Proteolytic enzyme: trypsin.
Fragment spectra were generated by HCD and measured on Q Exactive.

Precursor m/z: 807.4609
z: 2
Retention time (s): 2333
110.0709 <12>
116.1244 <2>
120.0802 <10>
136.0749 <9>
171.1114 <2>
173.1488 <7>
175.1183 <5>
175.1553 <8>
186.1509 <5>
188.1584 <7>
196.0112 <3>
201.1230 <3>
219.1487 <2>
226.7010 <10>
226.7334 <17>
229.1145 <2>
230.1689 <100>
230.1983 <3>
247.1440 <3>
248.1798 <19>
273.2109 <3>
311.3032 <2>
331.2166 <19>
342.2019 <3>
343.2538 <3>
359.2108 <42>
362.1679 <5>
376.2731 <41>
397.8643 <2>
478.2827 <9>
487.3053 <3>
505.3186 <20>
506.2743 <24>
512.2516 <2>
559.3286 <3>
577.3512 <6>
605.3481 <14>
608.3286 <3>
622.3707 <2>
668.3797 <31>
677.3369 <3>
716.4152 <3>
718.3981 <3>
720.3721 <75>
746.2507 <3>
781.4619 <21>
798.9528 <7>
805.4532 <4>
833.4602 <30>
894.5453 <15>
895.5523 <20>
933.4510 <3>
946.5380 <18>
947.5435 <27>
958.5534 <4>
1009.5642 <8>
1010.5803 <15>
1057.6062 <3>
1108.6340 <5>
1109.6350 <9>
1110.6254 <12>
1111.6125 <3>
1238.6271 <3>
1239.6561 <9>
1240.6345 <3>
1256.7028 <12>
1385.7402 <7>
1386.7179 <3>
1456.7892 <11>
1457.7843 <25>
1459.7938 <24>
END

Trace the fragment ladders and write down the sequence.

Neutral mass 1612.907 Da (precursor m/z 807.4609, 2+).

y ladder, starting at 19.018 for water plus a proton, read from the C-terminus:
y1 376.2731: +357.2553 = K(+229.16)
y2 505.3186: +129.0455 = E
y3 668.3797: +163.0611 = Y
y4 781.4619: +113.0822 = L/I
y5 894.5453: +113.0834 = L/I
y6 1009.5642: +115.0189 = D
y7 1108.6340: +99.0698 = V
Final y -> MH+: 505.28 = possibly E + F, after taking off the terminal +229.16

b fragments, read from the N-terminus, starting with one proton (1.007):
b1 359.2108: +358.2035 = E with the terminal +229.16
b2 506.2743: +147.0635 = F
b3 605.3481: +99.0738 = V
b4 720.3721: +115.0240 = D
b5 833.4602: +113.0881 = L/I
b6 946.5380: +113.0778 = L/I
b8 1238.6271: +292.0891 = possibly E + Y
MH+ minus water minus the last b ion: 357.28 = K(+229.16)

Matched peptide: (tmt)-EFVDIIYEK(tmt). Calculated mass: 1612.912 Da. The masses do not tell L from I, so that choice is not read from the ladders.

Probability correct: 0.99
Peak assignments: imm. F = 120.0802; imm. Y = 136.0749; DI-CO internal = 201.1230; FV-CO internal = 219.1487; DI internal = 229.1145; tag ion = 230.1689; FV internal = 247.1440; a1 = 331.2166; DII internal = 342.2019; b1 = 359.2108; FVD internal = 362.1679; y1 = 376.2731; a2 = 478.2827; y2-H2O = 487.3053; y2 = 505.3186; b2 = 506.2743; a3 = 577.3512; b3 = 605.3481; y3 = 668.3797; b4 = 720.3721; y4 = 781.4619; prec-NH3^2 = 798.9528; a5 = 805.4532; b5 = 833.4602; y5 = 894.5453; b6 = 946.5380; y6 = 1009.5642; y7 = 1108.6340; b8 = 1238.6271